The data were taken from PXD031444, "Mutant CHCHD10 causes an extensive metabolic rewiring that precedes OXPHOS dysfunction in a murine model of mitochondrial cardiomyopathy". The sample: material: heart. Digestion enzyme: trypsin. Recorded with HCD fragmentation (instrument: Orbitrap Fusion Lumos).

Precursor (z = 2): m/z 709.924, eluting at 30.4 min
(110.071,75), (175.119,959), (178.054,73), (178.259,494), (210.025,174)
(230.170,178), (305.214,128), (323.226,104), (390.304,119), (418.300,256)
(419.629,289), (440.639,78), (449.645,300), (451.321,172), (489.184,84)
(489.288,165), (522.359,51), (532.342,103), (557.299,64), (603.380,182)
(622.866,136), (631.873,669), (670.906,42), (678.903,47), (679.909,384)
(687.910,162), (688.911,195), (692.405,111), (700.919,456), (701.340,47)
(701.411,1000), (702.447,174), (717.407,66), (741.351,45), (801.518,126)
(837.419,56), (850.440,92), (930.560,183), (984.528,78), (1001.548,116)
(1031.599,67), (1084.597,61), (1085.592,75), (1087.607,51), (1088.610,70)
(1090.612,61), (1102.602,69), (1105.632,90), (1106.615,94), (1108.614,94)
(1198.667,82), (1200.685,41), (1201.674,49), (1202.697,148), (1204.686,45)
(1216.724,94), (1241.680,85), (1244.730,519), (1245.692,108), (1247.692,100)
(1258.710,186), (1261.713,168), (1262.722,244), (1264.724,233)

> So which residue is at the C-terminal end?
Arginine, written R.

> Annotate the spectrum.
y1 +R at 175.119, y4 +TGR at 489.288, y6 +VE at 717.407, y9 +NAV at 1001.548, b1 +[TMTpro]-I at 418.300, b2 +N at 532.342, b3 +A at 603.380, b4 +V at 702.447, b5 +V at 801.518, b6 +E at 930.560, b7 +T at 1031.599, b9 +GR at 1244.730, b9^2 at 622.866, y9-17 at 984.528, a1 at 390.304, precursor-18^2 at 700.919, precursor-17^2 at 701.411, tag ion at 305.214

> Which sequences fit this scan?
[TMTpro]-INAVVETGRR
ID confidence: confident
Competing matches: -

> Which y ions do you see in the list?
y1, y4, y6 and y9.

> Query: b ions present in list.
b1, b2, b3, b4, b5, b6, b7 and b9.